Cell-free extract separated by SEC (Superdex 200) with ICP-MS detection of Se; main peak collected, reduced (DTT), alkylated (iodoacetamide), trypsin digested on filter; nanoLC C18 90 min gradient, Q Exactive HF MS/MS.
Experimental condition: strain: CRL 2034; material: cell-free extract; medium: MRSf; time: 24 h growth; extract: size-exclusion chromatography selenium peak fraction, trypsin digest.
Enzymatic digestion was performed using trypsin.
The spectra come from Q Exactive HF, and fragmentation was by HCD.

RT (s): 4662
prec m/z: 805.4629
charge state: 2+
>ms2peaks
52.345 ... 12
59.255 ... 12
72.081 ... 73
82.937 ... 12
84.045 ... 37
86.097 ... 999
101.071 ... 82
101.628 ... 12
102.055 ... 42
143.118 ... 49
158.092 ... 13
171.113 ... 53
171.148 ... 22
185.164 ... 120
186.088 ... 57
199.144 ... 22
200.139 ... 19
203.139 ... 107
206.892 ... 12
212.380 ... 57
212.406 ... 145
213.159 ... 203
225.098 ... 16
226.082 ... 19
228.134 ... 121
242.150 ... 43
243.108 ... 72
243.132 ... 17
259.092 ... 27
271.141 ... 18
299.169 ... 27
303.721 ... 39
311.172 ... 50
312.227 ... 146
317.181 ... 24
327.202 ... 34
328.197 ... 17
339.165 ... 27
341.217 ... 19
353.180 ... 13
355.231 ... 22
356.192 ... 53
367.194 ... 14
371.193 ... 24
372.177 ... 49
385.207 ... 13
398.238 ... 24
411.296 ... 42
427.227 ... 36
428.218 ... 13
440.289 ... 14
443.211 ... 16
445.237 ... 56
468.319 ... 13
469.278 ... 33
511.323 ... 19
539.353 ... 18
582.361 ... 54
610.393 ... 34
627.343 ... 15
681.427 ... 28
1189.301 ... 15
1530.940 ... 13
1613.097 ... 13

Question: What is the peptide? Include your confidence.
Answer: LVVVQAAIEEIQGGLA 0.99

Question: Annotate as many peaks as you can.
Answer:
imm V 72.081
imm E-H2O 84.045
imm L/I 86.097
imm Q 101.071
imm E 102.055
internal-GL-CO 143.118
internal-QG-CO 158.092
internal-GL 171.113
internal-VV-CO 171.148
a2+ 185.164
internal-QG 186.088
internal-VV 199.144
internal-VQ-CO 200.139
y2+ 203.139
b2+ 213.159
internal-VQ 228.134
y3-H2O+ 242.150
internal-QGG 243.108
internal-IE 243.132
internal-EE 259.092
internal-QAA 271.141
y4-H2O+ 299.169
b3+ 312.227
y4+ 317.181
internal-VVQ 327.202
internal-EIQ-H2O 353.180
internal-IQGG 356.192
internal-EIQ 371.193
internal-IEE 372.177
internal-AAIE 385.207
internal-VVQA 398.238
b4+ 411.296
y5-NH3+ 428.218
internal-AIEE 443.211
y5+ 445.237
b5+ 539.353
b6+ 610.393
b7+ 681.427

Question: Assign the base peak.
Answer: The identity of the m/z 86.097 peak is imm L/I: the immonium ion of leucine or isoleucine.

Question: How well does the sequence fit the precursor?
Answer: Theoretical m/z = 805.4616, thus error = +1.6 ppm.

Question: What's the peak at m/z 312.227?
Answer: The signal at m/z 312.227 corresponds to b3+, namely the first 3 residues (LVV), charge 1+.

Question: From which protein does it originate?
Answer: Large ribosomal subunit protein uL4 (rplD, A0A3F3H028), residues 192 to 207.